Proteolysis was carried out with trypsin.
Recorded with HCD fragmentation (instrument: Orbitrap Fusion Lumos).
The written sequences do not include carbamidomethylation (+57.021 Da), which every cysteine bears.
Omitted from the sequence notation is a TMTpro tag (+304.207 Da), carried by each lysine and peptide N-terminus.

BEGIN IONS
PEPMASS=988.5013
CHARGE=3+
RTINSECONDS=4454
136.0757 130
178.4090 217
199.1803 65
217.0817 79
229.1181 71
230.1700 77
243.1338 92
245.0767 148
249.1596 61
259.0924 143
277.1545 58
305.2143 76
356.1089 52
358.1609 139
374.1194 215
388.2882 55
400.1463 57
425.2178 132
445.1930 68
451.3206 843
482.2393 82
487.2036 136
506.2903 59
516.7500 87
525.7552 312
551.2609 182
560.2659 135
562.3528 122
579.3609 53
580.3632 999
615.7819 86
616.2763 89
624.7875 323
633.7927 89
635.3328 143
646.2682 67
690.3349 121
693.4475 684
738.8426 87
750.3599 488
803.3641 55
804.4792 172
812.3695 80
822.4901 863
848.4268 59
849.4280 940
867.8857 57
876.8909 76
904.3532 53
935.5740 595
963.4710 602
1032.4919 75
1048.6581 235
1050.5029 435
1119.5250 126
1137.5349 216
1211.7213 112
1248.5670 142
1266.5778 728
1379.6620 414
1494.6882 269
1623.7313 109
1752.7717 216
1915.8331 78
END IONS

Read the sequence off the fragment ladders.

From precursor m/z 988.5013 and charge 3+, the neutral mass comes to 2962.482 Da.

The y ions, taken from the C-terminus, build up from water plus a proton (19.018):
y1 451.3206: +432.3028 = K(+304.21)
y2 580.3632: +129.0426 = E
y3 693.4475: +113.0843 = L/I
y4 822.4901: +129.0426 = E
y5 935.5740: +113.0839 = L/I
y6 1048.6581: +113.0841 = L/I
y7 1211.7213: +163.0632 = Y
Interval from the last y ion to the full peptide (MH+): 1751.77 = a stretch of undetermined residues

b series, read from the N-terminus, starting from a proton (1.007):
b2 506.2903: +505.2830 = a gap (could be N + S, after taking off the terminal +304.21, in either order)
b3 635.3328: +129.0425 = E
b4 750.3599: +115.0271 = D
b5 849.4280: +99.0681 = V
b6 963.4710: +114.0430 = N
b7 1050.5029: +87.0319 = S
b8 1137.5349: +87.0320 = S
b9 1266.5778: +129.0429 = E
b10 1379.6620: +113.0842 = L/I
b11 1494.6882: +115.0262 = D
b12 1623.7313: +129.0431 = E
b13 1752.7717: +129.0404 = E
b14 1915.8331: +163.0614 = Y

What the steps support is <gap 505.2830>EDVNSSELDEEYLLELEK; they leave the rest open. I and L are not distinguished.

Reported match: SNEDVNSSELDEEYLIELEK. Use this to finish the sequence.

[TMTpro]-SN accounts for the 505.2830 gap (calc. 505.282).
Calculated mass 2962.479 Da; observed 2962.482 Da.

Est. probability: 99%
Peak annotations: 136.0757 is imm(Y), 217.0817 is internal SE, 229.1181 is internal LD, 243.1338 is internal EL, 245.0767 is internal ED, 249.1596 is internal YL-28, 259.0924 is internal EE, 277.1545 is internal YL, 305.2143 is intact tag, 356.1089 is internal DEE-18, 358.1609 is internal ELD, 374.1194 is internal DEE, 445.1930 is internal SELD, 451.3206 is y1, 487.2036 is internal ELDE, 506.2903 is b2, 562.3528 is y2-18, 580.3632 is y2, 635.3328 is b3, 693.4475 is y3, 750.3599 is b4, 804.4792 is y4-18, 822.4901 is y4, 849.4280 is b5, 935.5740 is y5, 963.4710 is b6, 1032.4919 is b7-18, 1048.6581 is y6, 1050.5029 is b7, 1119.5250 is b8-18, 1137.5349 is b8, 1211.7213 is y7, 1248.5670 is b9-18, 1266.5778 is b9, 1379.6620 is b10, 1494.6882 is b11, 1623.7313 is b12, 1752.7717 is b13, 1915.8331 is b14